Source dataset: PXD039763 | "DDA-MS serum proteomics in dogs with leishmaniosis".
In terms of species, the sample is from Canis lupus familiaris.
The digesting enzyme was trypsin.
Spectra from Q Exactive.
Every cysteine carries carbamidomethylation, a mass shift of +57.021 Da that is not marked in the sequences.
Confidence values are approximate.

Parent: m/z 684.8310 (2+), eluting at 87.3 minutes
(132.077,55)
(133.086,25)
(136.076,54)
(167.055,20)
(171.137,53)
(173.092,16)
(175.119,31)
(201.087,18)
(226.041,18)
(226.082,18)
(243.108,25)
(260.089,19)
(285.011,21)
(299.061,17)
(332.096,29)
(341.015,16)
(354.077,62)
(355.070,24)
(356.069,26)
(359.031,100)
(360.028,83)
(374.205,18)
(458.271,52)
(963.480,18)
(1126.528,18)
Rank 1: NQYYNIDVPSR
Reliability: 65%
Measured neutral mass: 1367.647 Da
Interpreted peaks:
175.119,y1
458.271,y4
963.480,y8
243.108,b2
226.082,b2-NH3
136.076,immonium Y